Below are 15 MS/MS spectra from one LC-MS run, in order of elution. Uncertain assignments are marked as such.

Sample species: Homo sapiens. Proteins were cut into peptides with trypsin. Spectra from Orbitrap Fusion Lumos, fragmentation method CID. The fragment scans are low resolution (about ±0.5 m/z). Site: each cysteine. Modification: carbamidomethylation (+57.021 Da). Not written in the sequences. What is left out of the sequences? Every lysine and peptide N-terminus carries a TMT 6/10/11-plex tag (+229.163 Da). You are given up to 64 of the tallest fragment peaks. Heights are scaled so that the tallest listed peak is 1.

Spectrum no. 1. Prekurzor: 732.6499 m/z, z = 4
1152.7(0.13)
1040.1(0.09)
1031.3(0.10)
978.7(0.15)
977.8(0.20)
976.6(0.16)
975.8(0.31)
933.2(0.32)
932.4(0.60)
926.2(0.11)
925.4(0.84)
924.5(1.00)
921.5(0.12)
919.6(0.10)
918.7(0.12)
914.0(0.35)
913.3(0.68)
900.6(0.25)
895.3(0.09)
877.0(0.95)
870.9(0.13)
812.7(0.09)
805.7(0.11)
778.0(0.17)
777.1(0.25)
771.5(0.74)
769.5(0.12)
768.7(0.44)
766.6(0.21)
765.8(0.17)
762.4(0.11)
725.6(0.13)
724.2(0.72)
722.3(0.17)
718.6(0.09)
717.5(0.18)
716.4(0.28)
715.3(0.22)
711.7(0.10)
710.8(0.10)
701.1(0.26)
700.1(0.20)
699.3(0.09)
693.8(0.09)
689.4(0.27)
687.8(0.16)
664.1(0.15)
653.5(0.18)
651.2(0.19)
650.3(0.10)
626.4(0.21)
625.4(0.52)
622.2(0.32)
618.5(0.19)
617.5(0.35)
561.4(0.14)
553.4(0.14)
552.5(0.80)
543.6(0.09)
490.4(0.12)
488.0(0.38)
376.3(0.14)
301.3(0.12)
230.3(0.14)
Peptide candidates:
1. APVQPQQSPAAAPGGTDEKPSGK with a sodium ion in place of a proton (+21.982 Da); the site is not settled - 90%
From protein: 26S proteasome non-ATPase regulatory subunit 2 (PSMD2, Q13200); Measured neutral mass: 2926.570 Da
Annotated peaks: 376.3 [y1 +K], 617.5 [y4 +PSG], 488.0 [y5++ +K], 552.5 [y6++ +E], 700.1 [y9++ +GTD[+21.9819]], 777.1 [y11++ +PG], 812.7 [y12++ +A], 932.4 [y15++ +PAA], 975.8 [y16++ +S], 768.7 [y19+++ +PQQ], 301.3 [b1 +A], 625.4 [b4 +PVQ], 722.3 [b5 +P], 765.8 [b14++], 913.3 [b17++ +GTD[+21.9819]], 977.8 [b18++ +E], 626.4 [b4 isotope]

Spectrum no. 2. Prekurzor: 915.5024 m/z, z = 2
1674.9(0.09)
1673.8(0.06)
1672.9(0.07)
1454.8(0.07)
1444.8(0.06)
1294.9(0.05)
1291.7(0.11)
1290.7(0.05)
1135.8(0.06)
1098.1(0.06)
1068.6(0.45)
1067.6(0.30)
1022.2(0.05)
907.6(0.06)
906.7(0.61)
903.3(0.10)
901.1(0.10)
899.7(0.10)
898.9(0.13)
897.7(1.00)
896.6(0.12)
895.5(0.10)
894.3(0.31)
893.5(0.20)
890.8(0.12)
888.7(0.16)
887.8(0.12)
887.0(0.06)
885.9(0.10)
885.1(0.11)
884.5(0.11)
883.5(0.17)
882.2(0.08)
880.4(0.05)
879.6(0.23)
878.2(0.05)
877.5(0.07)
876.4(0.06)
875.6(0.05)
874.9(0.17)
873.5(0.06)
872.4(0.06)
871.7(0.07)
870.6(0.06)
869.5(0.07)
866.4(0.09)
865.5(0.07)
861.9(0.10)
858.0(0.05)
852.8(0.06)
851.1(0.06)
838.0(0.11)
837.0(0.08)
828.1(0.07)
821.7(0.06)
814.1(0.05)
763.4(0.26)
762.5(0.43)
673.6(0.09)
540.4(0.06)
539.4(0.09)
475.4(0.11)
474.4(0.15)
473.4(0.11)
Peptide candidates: unassigned
Measured neutral mass: 1828.990 Da

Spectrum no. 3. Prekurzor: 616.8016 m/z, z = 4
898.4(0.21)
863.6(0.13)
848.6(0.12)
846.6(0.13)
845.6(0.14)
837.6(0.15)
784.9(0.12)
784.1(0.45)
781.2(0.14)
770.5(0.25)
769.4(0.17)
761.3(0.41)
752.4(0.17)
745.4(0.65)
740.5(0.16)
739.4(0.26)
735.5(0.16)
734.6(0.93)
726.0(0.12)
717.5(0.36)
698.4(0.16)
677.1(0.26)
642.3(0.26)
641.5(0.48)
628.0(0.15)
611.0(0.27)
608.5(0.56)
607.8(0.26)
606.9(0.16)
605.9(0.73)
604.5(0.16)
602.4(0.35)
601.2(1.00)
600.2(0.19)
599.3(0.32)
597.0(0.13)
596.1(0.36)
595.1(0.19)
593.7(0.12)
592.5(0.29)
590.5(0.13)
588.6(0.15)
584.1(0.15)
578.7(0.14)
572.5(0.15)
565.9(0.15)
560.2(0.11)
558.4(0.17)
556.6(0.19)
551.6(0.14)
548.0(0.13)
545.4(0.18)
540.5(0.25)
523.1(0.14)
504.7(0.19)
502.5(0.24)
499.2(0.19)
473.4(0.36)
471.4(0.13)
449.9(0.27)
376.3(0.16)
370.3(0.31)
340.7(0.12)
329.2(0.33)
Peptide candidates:
1. FSSM[+15.9949]AEVDAAMAARPHSIDGR - 99%
Formula: C100[13C]4H167N30[15N]O34S2; Intensity explained: 29%; From protein: Heterogeneous nuclear ribonucleoproteins A2/B1 (HNRNPA2B1, P22626); Measured neutral mass: 2463.177 Da; Cleavage: one end was not made by the enzyme; Stretches of unproven order: F1-M4, A12-R14, P15-D19, G20-R21
Annotated peaks: 781.2 [y7], 540.5 [y10++ +AAR], 605.9 [y11++ +M], 641.5 [y12++ +A], 677.1 [y13++ +A], 734.6 [y14++ +D], 784.1 [y15++ +V], 848.6 [y16++ +E], 698.4 [b4], 769.4 [b5 +A], 898.4 [b6 +E], 628.0 [b10++], 745.4 [b19+++]

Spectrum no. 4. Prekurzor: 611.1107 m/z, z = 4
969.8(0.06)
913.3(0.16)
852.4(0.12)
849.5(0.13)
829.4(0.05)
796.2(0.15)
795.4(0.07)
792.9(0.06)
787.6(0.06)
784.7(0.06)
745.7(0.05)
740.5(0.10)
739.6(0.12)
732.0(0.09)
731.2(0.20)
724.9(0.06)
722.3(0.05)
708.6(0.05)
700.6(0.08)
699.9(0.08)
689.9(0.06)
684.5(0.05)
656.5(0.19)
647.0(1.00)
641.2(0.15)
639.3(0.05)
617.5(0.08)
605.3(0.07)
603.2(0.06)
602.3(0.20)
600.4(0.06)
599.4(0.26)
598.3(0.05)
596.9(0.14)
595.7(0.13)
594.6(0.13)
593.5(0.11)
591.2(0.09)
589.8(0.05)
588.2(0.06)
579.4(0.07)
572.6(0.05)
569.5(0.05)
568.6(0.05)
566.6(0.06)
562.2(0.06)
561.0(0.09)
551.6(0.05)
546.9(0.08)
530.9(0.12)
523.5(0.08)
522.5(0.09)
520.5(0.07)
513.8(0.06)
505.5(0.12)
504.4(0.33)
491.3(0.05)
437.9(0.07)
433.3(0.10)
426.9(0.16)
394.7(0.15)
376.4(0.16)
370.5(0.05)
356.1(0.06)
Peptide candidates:
1. EVLPALEN[+0.9840]NKEQIQK - 50%
2. EVLPALENN[+0.9840]KEQIQK - 40%
3. EVLPALENNKEQ[+0.9840]IQK - 5%
From protein: Prefoldin subunit 2 (PFDN2, Q9UHV9); Measured neutral mass: 2440.414 Da
Annotated peaks, taking the likeliest candidate: 376.4 [y1 +K], 504.4 [y2 +Q], 617.5 [y3 +I], 731.2 [y8++], 530.9 [y9+++ +E], 739.6 [b5], 784.7 [b10++], 913.3 [b12++ +EQ], 969.8 [b13++ +I], 599.4 [y3-H2O], 596.9 [b9-H2O++], 852.4 [y10++ or b6], 505.5 [y2 isotope], 600.4 [y3-H2O isotope]

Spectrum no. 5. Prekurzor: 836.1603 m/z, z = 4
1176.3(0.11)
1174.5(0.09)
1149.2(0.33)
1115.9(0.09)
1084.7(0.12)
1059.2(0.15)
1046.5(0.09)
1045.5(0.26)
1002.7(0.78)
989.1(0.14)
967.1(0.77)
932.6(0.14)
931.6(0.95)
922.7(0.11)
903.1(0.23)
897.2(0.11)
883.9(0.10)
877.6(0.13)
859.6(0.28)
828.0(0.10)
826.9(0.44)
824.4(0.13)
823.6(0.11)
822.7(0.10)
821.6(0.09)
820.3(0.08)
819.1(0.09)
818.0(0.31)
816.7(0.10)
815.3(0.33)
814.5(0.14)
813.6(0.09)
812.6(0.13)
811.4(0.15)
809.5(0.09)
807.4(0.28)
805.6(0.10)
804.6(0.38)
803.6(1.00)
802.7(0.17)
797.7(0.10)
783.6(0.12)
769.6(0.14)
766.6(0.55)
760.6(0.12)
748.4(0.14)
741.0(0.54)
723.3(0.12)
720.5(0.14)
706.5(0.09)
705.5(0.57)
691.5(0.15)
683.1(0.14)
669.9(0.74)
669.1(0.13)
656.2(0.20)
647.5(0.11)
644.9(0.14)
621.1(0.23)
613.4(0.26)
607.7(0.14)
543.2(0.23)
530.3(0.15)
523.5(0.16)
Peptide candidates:
1. HLFSS[+79.9663]TENLAAGSWKEPAEGGGLSSDR - 45%
2. HLFS[+79.9663]STENLAAGSWKEPAEGGGLSSDR - 40%
3. HLFSST[+79.9663]ENLAAGSWKEPAEGGGLSSDR - 5%
From protein: Rab11 family-interacting protein 1 (RAB11FIP1, Q6WKZ4); Measured neutral mass: 3340.612 Da
Annotated peaks, taking the likeliest candidate: 748.4 [y8], 877.6 [y9 +E], 1045.5 [y11 +PA], 1174.5 [y12 +E], 766.6 [y13++ +K], 859.6 [y14++ +W], 903.1 [y15++ +S], 931.6 [y16++ +G], 967.1 [y17++ +A], 1002.7 [y18++ +A], 1059.2 [y19++ +L], 613.4 [b8++], 669.9 [b9++ +L], 705.5 [b10++ +A], 741.0 [b11++ +A], 769.6 [b12++ +G], 1084.7 [b15++ +SWK], 1149.2 [b16++ +E], 720.5 [b12-H3PO4++], 1046.5 [y11 isotope]

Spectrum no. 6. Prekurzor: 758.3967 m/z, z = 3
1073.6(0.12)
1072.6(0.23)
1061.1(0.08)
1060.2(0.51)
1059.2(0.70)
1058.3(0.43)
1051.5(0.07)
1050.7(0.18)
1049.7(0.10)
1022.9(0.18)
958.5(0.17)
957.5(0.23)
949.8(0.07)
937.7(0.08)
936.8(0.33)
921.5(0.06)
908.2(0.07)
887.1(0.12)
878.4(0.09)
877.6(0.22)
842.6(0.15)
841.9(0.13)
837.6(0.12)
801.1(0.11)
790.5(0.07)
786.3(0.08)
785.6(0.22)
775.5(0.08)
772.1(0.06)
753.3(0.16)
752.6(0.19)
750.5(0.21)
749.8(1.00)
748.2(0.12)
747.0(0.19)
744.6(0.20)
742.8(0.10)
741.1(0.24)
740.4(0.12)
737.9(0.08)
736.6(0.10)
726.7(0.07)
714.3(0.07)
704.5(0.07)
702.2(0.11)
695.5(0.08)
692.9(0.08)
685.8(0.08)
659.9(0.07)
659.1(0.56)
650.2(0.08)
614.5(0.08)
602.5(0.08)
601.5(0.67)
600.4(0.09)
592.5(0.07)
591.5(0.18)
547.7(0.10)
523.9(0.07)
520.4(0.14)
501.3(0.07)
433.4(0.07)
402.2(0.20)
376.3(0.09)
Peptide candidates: no reliable match
Measured neutral mass: 2272.168 Da

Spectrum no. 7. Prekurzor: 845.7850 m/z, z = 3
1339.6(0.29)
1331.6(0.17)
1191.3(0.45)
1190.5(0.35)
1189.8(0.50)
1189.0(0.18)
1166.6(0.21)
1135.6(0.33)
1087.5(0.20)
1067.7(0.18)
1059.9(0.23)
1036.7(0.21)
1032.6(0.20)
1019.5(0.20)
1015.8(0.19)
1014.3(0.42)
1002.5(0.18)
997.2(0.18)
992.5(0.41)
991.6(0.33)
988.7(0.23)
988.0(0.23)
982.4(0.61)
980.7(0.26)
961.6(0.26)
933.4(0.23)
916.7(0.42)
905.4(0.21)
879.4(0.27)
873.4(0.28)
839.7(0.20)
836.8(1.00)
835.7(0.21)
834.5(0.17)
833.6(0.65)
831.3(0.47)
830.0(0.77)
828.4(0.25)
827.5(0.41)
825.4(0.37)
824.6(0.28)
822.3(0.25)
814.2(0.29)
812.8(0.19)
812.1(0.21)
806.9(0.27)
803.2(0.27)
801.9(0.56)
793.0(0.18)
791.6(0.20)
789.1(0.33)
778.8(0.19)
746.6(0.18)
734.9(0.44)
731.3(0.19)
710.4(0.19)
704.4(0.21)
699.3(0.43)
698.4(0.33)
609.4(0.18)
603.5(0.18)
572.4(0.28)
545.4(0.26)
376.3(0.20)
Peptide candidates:
1. VQDTSNTGLGEDIIHQLSK with a sodium ion in place of a proton (+21.982 Da) (unlocalised) - 90%
From protein: WD repeat-containing protein 75 (WDR75, Q8IWA0); Measured neutral mass: 2534.333 Da
Annotated peaks: 376.3 [y1 +K], 704.4 [y4 +QLS], 1067.7 [y7 +IIH], 831.3 [y13++], 982.4 [y16++ +TSN], 572.4 [b3 +VQD], 1032.6 [b8], 1331.6 [b11 +LGE], 734.9 [b12++ +D[+21.9819]], 791.6 [b13++ +I], 916.7 [b15++ +IH], 980.7 [b16++ +Q]

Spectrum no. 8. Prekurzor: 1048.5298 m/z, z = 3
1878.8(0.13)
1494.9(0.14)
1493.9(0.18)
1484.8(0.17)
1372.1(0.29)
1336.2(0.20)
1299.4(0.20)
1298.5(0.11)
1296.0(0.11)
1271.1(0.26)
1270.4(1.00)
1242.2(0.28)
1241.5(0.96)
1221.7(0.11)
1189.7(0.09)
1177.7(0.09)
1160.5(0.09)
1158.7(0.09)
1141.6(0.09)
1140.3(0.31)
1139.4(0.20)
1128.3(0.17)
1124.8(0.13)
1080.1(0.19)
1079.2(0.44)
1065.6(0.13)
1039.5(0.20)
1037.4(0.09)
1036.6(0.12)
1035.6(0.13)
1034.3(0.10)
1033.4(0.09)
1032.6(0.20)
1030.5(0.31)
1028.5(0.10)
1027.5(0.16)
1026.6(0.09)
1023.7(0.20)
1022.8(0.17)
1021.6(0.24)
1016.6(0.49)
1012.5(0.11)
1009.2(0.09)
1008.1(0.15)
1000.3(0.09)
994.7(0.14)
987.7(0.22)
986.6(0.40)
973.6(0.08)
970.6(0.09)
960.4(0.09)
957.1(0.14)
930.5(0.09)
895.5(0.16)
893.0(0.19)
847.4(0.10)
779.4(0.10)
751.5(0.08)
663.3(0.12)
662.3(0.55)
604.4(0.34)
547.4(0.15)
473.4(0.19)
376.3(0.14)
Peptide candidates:
1. DSDDGPIMWVRPGEQMIPVADMPK picked at isotope +1 - 85%
2. DSDDGPIMWVRPGEQ[+0.9840]MIPVADMPK - 5%
Formula: C132[13C]8H222N32[15N]2O41S3; Intensity explained: 41%; From protein: Lysine-specific demethylase RSBN1L (RSBN1L, Q6PCB5); Measured neutral mass: 3142.568 Da (M+1 peak); Stretches of unproven order: D1-D3, G5-R11, P12-E14, M16-I17, P18-D21
Annotated peaks, taking the likeliest candidate: 376.3 [y1 +K], 473.4 [y2 +P], 604.4 [y3 +M], 986.6 [y7], 1241.5 [y20++], 1298.5 [y21++ +D], 547.4 [b3 +DSD], 662.3 [b4 +D], 751.5 [b11++], 893.0 [b14++ +PGE], 957.1 [b15++ +Q], 1079.2 [b17++ +MI], 1270.4 [b21++], 1484.8 [b11-NH3], 663.3 [b4 isotope], 987.7 [y7 isotope]

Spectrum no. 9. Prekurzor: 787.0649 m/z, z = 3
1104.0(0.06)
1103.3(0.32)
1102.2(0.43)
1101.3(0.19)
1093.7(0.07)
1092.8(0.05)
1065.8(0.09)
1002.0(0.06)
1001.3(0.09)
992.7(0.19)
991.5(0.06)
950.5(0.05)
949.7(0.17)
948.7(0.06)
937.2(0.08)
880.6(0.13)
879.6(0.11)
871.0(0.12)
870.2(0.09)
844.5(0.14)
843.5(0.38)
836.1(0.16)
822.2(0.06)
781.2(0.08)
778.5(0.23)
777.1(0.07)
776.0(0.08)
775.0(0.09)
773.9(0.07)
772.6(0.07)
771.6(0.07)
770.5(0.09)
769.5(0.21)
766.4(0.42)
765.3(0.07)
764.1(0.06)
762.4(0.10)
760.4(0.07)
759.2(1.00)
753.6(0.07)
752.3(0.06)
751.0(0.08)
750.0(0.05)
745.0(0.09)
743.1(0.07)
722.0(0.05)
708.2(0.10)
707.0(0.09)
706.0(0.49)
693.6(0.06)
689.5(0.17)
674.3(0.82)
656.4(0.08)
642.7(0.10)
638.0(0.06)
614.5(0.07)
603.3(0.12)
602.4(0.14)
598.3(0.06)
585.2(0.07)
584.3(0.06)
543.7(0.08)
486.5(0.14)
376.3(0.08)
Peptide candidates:
1. EQLQDMGLEDLFSPEK plus a sodium ion in place of a proton (+21.982 Da), site not determined - 90%
From protein: Antithrombin-III (SERPINC1, P41361); Measured neutral mass: 2358.173 Da
Annotated peaks: 376.3 [y1 +K], 602.4 [y3 +PE], 689.5 [y4 +S], 949.7 [y6 +LF], 693.6 [y10++], 759.2 [y11++ +M], 880.6 [y13++ +QD], 937.2 [y14++ +L], 1001.3 [y15++ +Q], 843.5 [b5], 706.0 [b10++], 762.4 [b11++ +L], 836.1 [b12++ +F], 879.6 [b13++ +S], 781.2 [p-H2O+++], 844.5 [b5 isotope], 950.5 [y6 isotope]

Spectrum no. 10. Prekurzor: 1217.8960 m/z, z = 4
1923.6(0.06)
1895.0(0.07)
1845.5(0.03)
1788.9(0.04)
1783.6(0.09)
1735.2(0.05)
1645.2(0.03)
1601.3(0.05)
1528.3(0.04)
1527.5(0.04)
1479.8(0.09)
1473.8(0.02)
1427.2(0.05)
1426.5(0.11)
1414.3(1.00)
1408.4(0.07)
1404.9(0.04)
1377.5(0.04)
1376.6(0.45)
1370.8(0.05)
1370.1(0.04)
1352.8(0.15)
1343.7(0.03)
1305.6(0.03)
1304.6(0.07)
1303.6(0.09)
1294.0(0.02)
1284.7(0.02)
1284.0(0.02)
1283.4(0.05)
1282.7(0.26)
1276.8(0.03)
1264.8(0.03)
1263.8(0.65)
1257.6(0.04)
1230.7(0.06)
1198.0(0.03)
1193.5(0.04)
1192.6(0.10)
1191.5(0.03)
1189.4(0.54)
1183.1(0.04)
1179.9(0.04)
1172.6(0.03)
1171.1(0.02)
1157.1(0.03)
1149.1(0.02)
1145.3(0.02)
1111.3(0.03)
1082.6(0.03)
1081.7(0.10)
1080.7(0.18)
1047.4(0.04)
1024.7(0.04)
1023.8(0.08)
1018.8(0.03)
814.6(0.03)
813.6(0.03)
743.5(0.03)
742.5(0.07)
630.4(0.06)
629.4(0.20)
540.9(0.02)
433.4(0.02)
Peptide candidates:
1. VPLEKEETSHIEELQ[+0.9840]SEETAISDFSTGENVGPLALPVGK - 25%
2. VPLEKEETSHIEELQSEETAISDFSTGENVGPLALPVGK picked at isotope +1 - 25%
3. VPLEKEETSHIEELQSEETAISDFSTGEN[+0.9840]VGPLALPVGK - 5%
4. something else - 45%
Measured neutral mass: 4867.555 Da
Annotated peaks, taking the likeliest candidate: 433.4 [y2 +GK], 629.4 [y4 +PV], 742.5 [y5 +L], 813.6 [y6 +A], 1023.8 [y8 +PL], 1080.7 [y9 +G], 540.9 [y9++], 1179.9 [y10 +V], 1479.8 [y13 +GEN], 1426.5 [b21++], 1601.3 [b24++ +SDF], 1192.6 [b28+++], 1845.5 [b29++ +N], 1895.0 [b30++ +V], 1263.8 [b30+++], 1923.6 [b31++ +G], 1282.7 [b31+++], 1352.8 [b33+++ +PL], 1376.6 [b34+++ +A], 1414.3 [b35+++ +L], 1276.8 [y11-NH3], 1404.9 [y12-H2O], 630.4 [y4 isotope], 743.5 [y5 isotope], 1024.7 [y8 isotope], 1081.7 [y9 isotope]

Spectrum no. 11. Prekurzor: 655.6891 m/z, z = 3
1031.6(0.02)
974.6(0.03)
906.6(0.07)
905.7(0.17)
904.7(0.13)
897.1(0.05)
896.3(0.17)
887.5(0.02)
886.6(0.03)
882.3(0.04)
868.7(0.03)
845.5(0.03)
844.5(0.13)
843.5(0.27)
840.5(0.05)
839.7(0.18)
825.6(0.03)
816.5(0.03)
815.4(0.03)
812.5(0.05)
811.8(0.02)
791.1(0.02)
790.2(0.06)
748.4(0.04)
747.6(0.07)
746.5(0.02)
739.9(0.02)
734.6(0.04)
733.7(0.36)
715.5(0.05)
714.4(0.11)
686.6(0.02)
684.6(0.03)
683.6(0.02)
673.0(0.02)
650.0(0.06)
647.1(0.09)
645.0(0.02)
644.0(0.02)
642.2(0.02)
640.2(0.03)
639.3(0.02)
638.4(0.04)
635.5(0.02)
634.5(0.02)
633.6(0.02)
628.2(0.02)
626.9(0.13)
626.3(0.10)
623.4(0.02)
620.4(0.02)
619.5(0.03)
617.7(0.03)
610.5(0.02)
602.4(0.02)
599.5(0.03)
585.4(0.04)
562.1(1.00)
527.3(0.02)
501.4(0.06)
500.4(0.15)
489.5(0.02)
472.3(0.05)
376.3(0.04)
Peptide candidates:
1. IELEEMGPSLDLVLR plus a sodium ion in place of a proton (+21.982 Da), site not determined - 90%
From protein: Ribosome production factor 2 homolog (RPF2, Q9H7B2); Measured neutral mass: 1964.045 Da
Annotated peaks: 500.4 [y4], 562.1 [y10++], 626.3 [y11++ +E], 747.6 [y13++ +LE], 472.3 [b2 +IE], 585.4 [b3 +L], 714.4 [b4 +E], 843.5 [b5 +E], 974.6 [b6 +M], 733.7 [b11++], 839.7 [b13++ +LV], 896.3 [b14++ +L], 619.5 [y5-H2O], 825.6 [b5-H2O], 501.4 [y4 isotope], 715.5 [b4 isotope], 844.5 [b5 isotope]

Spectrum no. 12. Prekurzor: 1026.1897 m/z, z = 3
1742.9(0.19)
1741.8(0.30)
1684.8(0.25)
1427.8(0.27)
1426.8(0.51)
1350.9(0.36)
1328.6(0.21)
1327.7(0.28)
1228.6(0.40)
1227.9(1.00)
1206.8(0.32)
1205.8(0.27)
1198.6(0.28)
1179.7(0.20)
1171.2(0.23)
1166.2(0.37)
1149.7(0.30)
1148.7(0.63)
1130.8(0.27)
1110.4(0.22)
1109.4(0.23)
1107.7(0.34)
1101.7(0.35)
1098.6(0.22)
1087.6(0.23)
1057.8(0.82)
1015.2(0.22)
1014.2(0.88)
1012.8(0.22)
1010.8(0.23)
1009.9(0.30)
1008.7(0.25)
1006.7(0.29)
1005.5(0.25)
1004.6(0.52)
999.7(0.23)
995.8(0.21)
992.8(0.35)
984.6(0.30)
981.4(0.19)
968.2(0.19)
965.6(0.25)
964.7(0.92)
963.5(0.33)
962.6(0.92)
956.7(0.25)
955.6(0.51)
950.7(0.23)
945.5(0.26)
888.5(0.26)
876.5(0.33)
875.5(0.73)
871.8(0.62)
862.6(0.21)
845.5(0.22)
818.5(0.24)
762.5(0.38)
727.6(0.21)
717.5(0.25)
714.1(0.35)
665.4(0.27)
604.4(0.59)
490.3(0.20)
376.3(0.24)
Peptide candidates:
1. VGDIIDIN[+0.9840]EEVEEGWWSGTLNNK - 25%
2. VGDIIDINEEVEEGWWSGTLNNK picked at isotope +1 - 20%
3. something else - 55%
Measured neutral mass: 3075.547 Da
Annotated peaks, taking the likeliest candidate: 376.3 [y1 +K], 490.3 [y2 +N], 604.4 [y3 +N], 717.5 [y4 +L], 818.5 [y5 +T], 875.5 [y6 +G], 962.6 [y7 +S], 1148.7 [y8 +W], 727.6 [b5], 955.6 [b7 +DI], 871.8 [b14++], 1057.8 [b16++ +WW], 1101.7 [b17++ +S], 945.5 [y7-NH3], 876.5 [y6 isotope], 956.7 [b7 isotope], 963.5 [y7 isotope], 1149.7 [y8 isotope]

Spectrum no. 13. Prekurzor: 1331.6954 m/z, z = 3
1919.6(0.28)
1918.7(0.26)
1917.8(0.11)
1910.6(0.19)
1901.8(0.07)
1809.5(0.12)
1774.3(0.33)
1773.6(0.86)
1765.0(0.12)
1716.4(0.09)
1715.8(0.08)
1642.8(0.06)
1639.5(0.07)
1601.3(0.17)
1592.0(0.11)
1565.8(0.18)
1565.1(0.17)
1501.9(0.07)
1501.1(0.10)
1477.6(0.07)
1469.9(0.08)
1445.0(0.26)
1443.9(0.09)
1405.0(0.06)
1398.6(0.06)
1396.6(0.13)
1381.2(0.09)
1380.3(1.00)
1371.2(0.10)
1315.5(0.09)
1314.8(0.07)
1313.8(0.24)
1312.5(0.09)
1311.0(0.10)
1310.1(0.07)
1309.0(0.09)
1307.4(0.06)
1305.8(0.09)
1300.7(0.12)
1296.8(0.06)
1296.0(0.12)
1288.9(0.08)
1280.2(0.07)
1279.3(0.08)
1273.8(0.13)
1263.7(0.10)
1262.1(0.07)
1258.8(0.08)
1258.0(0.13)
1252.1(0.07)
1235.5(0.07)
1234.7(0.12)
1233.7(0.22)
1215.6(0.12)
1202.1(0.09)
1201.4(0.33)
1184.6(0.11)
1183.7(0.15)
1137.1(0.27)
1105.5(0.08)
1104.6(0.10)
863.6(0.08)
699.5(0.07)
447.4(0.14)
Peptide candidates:
1. RALEQQVEEMKTQ[+0.9840]LEELEDELQATEDAK picked at isotope +1 - 75%
2. RALEQQ[+0.9840]VEEMKTQLEELEDELQATEDAK picked at isotope +1 - 5%
3. RALEQ[+0.9840]QVEEMKTQLEELEDELQATEDAK picked at isotope +1 - 5%
From protein: Myosin-9 (MYH9, P35579); Measured neutral mass: 3992.064 Da (M+1 peak)
Annotated peaks, taking the likeliest candidate: 447.4 [y2 +AK], 863.6 [y6], 1104.6 [y8 +LQ], 1233.7 [y9 +E], 1477.6 [y11 +ED], 1469.9 [y21++], 699.5 [b4], 1183.7 [b8], 1443.9 [b10 +EM], 1137.1 [b15++], 1201.4 [b16++ +E], 1380.3 [b19++ +LED], 1445.0 [b20++ +E], 1501.1 [b21++ +L], 1715.8 [b25++], 1773.6 [b26++ +D], 1215.6 [y9-H2O], 1313.8 [b18-H2O++], 1371.2 [b19-H2O++], 1592.0 [b23-H2O++], 1105.5 [y8 isotope], 1184.6 [b8 isotope], 1234.7 [y9 isotope]

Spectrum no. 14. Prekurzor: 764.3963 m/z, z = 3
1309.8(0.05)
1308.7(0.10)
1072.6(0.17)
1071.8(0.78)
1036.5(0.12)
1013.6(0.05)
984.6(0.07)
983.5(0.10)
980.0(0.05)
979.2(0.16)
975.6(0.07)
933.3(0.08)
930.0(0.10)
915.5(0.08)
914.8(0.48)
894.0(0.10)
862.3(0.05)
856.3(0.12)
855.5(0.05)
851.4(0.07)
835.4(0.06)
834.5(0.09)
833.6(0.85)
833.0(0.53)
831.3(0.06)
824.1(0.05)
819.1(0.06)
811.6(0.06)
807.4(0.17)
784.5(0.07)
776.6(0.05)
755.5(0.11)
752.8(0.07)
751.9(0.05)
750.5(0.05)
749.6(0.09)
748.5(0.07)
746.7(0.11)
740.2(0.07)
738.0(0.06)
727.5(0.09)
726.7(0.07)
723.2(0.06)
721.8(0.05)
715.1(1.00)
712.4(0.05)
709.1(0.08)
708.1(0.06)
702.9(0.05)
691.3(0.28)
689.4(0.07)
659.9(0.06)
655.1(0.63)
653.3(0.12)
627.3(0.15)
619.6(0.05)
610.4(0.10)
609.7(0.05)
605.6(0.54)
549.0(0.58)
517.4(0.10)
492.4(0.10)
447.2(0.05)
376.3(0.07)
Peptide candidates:
1. ASEPGLAQLLVDQIYENAM - 90%
Formula: C98[13C]4H164N23[15N]O33S; Intensity explained: 48%; From protein: Heat shock protein 75 kDa, mitochondrial (TRAP1, Q12931); Measured neutral mass: 2290.167 Da; Cleavage: one end was not made by the enzyme; Stretches of unproven order: A1-E3, P4-L6, D12-Q13
Annotated peaks: 627.3 [y5], 517.4 [b3 +ASE], 784.5 [b6 +PGL], 855.5 [b7 +A], 492.4 [b8++ +Q], 549.0 [b9++ +L], 605.6 [b10++ +L], 655.1 [b11++ +V], 776.6 [b13++ +DQ], 833.0 [b14++ +I], 914.8 [b15++ +Y], 979.2 [b16++ +E], 1036.5 [b17++ +N], 1071.8 [b18++ +A], 447.2 [y4-NH3], 851.4 [y7-NH3], 653.3 [b5-H2O], 824.1 [b14-H2O++], 983.5 [y8 or b8], 1308.7 [y11 or b11]

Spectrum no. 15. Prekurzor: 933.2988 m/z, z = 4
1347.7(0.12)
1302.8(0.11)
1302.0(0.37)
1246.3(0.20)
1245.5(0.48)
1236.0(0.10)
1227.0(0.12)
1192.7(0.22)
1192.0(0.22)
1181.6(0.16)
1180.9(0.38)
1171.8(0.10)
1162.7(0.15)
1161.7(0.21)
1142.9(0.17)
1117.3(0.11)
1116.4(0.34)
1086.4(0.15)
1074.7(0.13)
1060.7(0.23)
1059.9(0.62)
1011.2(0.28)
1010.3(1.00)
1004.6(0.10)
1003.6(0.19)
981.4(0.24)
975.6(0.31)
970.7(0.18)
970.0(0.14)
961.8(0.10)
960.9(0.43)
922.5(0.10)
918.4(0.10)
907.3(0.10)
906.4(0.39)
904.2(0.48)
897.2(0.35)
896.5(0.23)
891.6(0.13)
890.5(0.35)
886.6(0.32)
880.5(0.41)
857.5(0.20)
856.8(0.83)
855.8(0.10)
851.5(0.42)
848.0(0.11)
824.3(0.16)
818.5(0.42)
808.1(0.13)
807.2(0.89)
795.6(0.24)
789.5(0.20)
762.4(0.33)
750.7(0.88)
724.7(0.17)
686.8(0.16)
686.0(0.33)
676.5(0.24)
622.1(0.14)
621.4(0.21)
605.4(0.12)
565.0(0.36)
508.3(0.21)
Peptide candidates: no confident match
Measured neutral mass: 3729.166 Da